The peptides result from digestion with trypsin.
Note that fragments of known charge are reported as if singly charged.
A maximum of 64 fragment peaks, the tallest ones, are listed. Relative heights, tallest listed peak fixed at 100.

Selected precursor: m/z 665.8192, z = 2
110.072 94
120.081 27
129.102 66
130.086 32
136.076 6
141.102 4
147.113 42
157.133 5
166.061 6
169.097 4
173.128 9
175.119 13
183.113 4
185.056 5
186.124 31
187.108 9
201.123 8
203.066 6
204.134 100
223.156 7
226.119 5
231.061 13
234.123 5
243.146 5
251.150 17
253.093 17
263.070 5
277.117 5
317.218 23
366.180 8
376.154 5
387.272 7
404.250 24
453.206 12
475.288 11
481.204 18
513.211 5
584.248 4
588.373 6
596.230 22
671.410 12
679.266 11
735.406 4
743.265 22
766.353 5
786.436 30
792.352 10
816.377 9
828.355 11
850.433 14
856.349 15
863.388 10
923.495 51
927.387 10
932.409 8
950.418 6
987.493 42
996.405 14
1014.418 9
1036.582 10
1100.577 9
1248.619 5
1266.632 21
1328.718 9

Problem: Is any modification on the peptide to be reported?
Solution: Yes, namely oxidation on M6.

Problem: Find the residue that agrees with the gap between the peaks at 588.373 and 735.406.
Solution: For a gap of 147.033, the match is methionine (M) with oxidation, with residue mass 147.035.

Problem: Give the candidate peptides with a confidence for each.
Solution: DDLHDM(ox)LASLGK [99%]

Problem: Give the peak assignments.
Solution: 204.134 [y2] | 110.072 [imm(H)] | 129.102 [y1-H2O] | 923.495 [y9-CH4SO] | 147.113 [y1] | 987.493 [y9] | 130.086 [y1-NH3] | 186.124 [y2-H2O] | 786.436 [y8-CH4SO] | 404.250 [y4] | 317.218 [y3] | 596.230 [b5] | 743.265 [b6] | 481.204 [b4] | 253.093 [internal HD] | 251.150 [internal LH] | 856.349 [b7] | 850.433 [y8] | 996.405 [b9-H2O] | 231.061 [b2] | 671.410 [y7-CH4SO] | 453.206 [a4] | 679.266 [b6-CH4SO] | 475.288 [y5] | 828.355 [a7] | 1036.582 [y10-CH4SO] | 927.387 [b8] | 792.352 [b7-CH4SO] | 863.388 [b8-CH4SO] | 1014.418 [b9] | 187.108 [y2-NH3] | 1100.577 [y10] | 173.128 [internal SL-CO] | 201.123 [internal SL] | 366.180 [internal DLH] | 223.156 [internal LH-CO] | 588.373 [y6] | 950.418 [b9-CH4SO] | 203.066 [a2] | 263.070 [internal DM(ox)] | 513.211 [internal LHDM(ox)] | 376.154 [internal DM(ox)L] | 735.406 [y7] | 183.113 [internal SL-H2O]

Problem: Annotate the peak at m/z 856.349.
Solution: It is b7 at m/z 856.349: the first 7 residues (DDLHDML), charge 1+.

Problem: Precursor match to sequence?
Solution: Referenced to the computed m/z of 665.8190, the error is +0.3 ppm.

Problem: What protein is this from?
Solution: Myosin regulatory light chain sqh (LOC118274584, A0A2H1W6X1, Spodoptera frugiperda), residues 54 to 65.